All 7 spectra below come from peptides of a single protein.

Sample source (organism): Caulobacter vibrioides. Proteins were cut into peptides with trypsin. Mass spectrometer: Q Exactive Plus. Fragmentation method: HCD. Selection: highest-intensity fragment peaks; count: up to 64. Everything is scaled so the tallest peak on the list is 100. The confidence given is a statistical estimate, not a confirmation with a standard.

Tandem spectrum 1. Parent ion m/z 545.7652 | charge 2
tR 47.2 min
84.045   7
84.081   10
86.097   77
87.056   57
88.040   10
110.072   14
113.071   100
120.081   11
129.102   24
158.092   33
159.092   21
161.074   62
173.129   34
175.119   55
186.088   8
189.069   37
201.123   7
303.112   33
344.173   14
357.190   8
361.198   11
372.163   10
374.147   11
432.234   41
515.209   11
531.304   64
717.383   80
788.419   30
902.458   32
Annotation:
| m/z | ion |
|---|---|
| 175.119 | y1 +R |
| 361.198 | y2 +W |
| 432.234 | y3 +A |
| 531.304 | y4 +V |
| 717.383 | y5 +W |
| 788.419 | y6 +A |
| 902.458 | y7 +N |
| 189.069 | b2 +GM |
| 303.112 | b3 +N |
| 374.147 | b4 +A |
| 158.092 | y1-NH3 |
| 344.173 | y2-NH3 |
| 161.074 | a2 |
| 186.088 | int(NA) |
| 357.190 | int(AWV) |
| 372.163 | int(NAW) |
| 87.056 | immonium N |
| 159.092 | immonium W |
Candidate: GMNAWVAWR
Confidence: near certain

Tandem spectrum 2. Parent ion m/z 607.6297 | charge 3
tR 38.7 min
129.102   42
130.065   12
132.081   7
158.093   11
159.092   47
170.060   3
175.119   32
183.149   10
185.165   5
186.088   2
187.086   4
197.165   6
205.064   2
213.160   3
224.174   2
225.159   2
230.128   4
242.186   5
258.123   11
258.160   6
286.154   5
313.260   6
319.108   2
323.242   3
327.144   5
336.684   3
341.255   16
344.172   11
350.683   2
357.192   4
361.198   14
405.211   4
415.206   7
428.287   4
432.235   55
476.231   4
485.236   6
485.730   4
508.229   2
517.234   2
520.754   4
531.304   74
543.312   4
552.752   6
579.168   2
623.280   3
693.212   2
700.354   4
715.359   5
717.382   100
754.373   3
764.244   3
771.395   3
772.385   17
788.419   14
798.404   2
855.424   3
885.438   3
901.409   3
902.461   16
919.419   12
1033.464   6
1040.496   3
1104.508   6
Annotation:
| m/z | ion |
|---|---|
| 175.119 | y1 +R |
| 361.198 | y2 +W |
| 432.235 | y3 +A |
| 531.304 | y4 +V |
| 717.382 | y5 +W |
| 788.419 | y6 +A |
| 902.461 | y7 +N |
| 242.186 | b2 +KI |
| 341.255 | b3 +V |
| 428.287 | b4 +S |
| 543.312 | b5 +D |
| 715.359 | b7 +GN(+0.98) |
| 772.385 | b8 +G |
| 919.419 | b9 +M(+15.99) |
| 1033.464 | b10 +N |
| 517.234 | b10²⁺ |
| 1104.508 | b11 +A |
| 552.752 | b11²⁺ |
| 158.093 | y1-NH3 |
| 344.172 | y2-NH3 |
| 415.206 | y3-NH3 |
| 700.354 | y5-NH3 |
| 350.683 | y5-NH3²⁺ |
| 771.395 | y6-NH3 |
| 885.438 | y7-NH3 |
| 224.174 | b2-H2O |
| 225.159 | b2-NH3 |
| 323.242 | b3-H2O |
| 754.373 | b8-H2O |
| 855.424 | b9-CH4SO |
| 901.409 | b9-H2O |
| 508.229 | b10-H2O²⁺ |
| 1040.496 | b11-CH4SO |
| 313.260 | a3 |
| 185.165 | int(IV-CO) |
| 186.088 | int(NA) |
| 205.064 | int(GM(+15.99)) |
| 213.160 | int(IV) |
| 230.128 | int(AW-CO) |
| 258.123 | int(AW) |
| 258.160 | int(WV-CO) |
| 286.154 | int(WV) |
| 319.108 | int(GM(+15.99)N) |
| 357.192 | int(AWV) |
| 159.092 | immonium W |
Candidate: KIVSDGN(+0.98)GM(+15.99)NAWVAWR
Confidence: near certain

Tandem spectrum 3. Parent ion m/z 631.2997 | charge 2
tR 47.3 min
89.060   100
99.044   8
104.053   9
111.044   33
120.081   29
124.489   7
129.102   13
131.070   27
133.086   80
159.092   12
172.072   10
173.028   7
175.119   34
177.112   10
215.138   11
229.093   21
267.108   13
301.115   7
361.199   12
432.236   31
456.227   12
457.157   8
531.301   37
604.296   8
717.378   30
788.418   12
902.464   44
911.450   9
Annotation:
| m/z | ion |
|---|---|
| 175.119 | y1 +R |
| 361.199 | y2 +W |
| 432.236 | y3 +A |
| 531.301 | y4 +V |
| 717.378 | y5 +W |
| 788.418 | y6 +A |
| 902.464 | y7 +N |
| 172.072 | b2 +GN |
| 229.093 | b3 +G |
| 104.053 | immonium M |
| 159.092 | immonium W |
Candidate: GNGMNAWVAWR
Confidence: near certain

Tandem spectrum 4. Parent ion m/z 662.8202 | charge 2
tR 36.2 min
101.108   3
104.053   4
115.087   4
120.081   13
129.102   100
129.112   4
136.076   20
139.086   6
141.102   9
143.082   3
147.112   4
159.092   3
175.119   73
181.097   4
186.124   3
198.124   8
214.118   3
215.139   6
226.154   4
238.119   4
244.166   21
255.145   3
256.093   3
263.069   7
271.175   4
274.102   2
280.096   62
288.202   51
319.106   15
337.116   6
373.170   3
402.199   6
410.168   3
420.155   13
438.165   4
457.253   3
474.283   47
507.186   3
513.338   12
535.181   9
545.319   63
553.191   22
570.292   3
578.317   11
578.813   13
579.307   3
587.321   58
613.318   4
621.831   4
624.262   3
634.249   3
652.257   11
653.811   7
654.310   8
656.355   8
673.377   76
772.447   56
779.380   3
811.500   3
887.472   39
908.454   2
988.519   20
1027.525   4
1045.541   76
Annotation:
| m/z | ion |
|---|---|
| 175.119 | y1 +R |
| 288.202 | y2 +I |
| 474.283 | y3 +W |
| 545.319 | y4 +A |
| 673.377 | y5 +Q |
| 772.447 | y6 +V |
| 887.472 | y7 +D |
| 988.519 | y8 +T |
| 1045.541 | y9 +G |
| 587.321 | y10²⁺ +K |
| 280.096 | b2 +C(+47.98)K |
| 337.116 | b3 +G |
| 438.165 | b4 +T |
| 553.191 | b5 +D |
| 652.257 | b6 +V |
| 271.175 | y2-NH3 |
| 457.253 | y3-NH3 |
| 656.355 | y5-NH3 |
| 1027.525 | y9-H2O |
| 578.317 | y10-H2O²⁺ |
| 578.813 | y10-NH3²⁺ |
| 263.069 | b2-NH3 |
| 319.106 | b3-H2O |
| 420.155 | b4-H2O |
| 535.181 | b5-H2O |
| 634.249 | b6-H2O |
| 410.168 | a4 |
| 624.262 | a6 |
| 653.811 | precursor-H2O²⁺ |
| 654.310 | precursor-NH3²⁺ |
| 186.124 | int(KG) |
| 256.093 | int(GTD-H2O) |
| 274.102 | int(GTD) |
| 373.170 | int(GTDV) |
| 402.199 | int(KGTD) |
| 101.108 | immonium K |
| 129.112 | immonium R |
| 159.092 | immonium W |
Candidate: C(+47.98)KGTDVQAWIR
Confidence: very likely

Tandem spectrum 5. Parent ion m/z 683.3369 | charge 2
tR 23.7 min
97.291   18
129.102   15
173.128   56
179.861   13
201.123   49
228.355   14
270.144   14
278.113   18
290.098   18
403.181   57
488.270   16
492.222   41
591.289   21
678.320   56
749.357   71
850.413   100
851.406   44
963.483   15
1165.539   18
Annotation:
| m/z | ion |
|---|---|
| 492.222 | y4 |
| 591.289 | y5 +V |
| 678.320 | y6 +S |
| 749.357 | y7 +A |
| 850.413 | y8 +T |
| 963.483 | y9 +I |
| 1165.539 | y11 +SD |
| 201.123 | b2 +LS |
| 403.181 | b4 +SD |
| 129.102 | y1-H2O |
| 270.144 | b3-H2O |
| 173.128 | a2 |
| 290.098 | int(SSD) |
Candidate: LSSDITASVNC(+57.02)AK
Confidence: near certain

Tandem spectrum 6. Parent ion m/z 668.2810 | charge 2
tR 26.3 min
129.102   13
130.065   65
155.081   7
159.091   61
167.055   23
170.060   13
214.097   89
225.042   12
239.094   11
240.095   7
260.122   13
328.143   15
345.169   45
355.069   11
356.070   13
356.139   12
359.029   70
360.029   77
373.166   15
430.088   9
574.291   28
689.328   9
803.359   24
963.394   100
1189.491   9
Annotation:
| m/z | ion |
|---|---|
| 260.122 | y3 +PGS |
| 574.291 | y6 +GRT |
| 689.328 | y7 +D |
| 345.169 | y7²⁺ |
| 803.359 | y8 +N |
| 963.394 | y9 +C(+57.02) |
| 373.166 | b2 +WW |
| 159.091 | immonium W |
Candidate: WWC(+57.02)NDGRTPGS
Confidence: near certain

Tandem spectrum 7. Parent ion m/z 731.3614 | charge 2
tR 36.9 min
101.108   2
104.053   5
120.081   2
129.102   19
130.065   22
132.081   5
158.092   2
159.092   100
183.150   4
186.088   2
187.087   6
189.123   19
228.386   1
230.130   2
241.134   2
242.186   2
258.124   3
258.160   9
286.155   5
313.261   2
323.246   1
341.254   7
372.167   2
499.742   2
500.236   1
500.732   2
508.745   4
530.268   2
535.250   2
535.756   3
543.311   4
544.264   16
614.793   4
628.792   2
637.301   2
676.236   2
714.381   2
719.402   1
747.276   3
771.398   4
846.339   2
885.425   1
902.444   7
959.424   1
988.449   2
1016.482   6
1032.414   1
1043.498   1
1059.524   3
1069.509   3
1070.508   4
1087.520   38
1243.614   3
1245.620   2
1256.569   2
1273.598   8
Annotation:
| m/z | ion |
|---|---|
| 189.123 | y2 +VA |
| 242.186 | b2 +KI |
| 341.254 | b3 +V |
| 543.311 | b5 +SD |
| 714.381 | b7 +GN |
| 771.398 | b8 +G |
| 902.444 | b9 +M |
| 1016.482 | b10 +N |
| 508.745 | b10²⁺ |
| 1087.520 | b11 +A |
| 544.264 | b11²⁺ |
| 1273.598 | b12 +W |
| 637.301 | b12²⁺ |
| 323.246 | b3-H2O |
| 499.742 | b10-H2O²⁺ |
| 500.236 | b10-NH3²⁺ |
| 1069.509 | b11-H2O |
| 1256.569 | b12-NH3 |
| 628.792 | b12-NH3²⁺ |
| 101.108 | a1 |
| 313.261 | a3 |
| 1059.524 | a11 |
| 158.092 | int(NA-CO) |
| 186.088 | int(NA) |
| 230.130 | int(AW-CO) |
| 258.124 | int(AW) |
| 258.160 | int(WV-CO) |
| 286.155 | int(WV) |
| 372.167 | int(NAW) |
| 104.053 | immonium M |
| 159.092 | immonium W |
| 1070.508 | b11-H2O M+1 |
Candidate: KIVSDGNGMNAWVA
Confidence: near certain

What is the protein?
Lysozyme C (LYZ, P00698, Gallus gallus).

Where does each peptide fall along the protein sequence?
WWCNDGRTPGS (80-90), LSSDITASVNCAK (102-114), KIVSDGNGMNAWVA (115-128), KIVSDGNGMNAWVAWR (115-130), GNGMNAWVAWR (120-130), GMNAWVAWR (122-130), CKGTDVQAWIR (133-143).

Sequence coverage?
51 of 147 residues, which is 35%.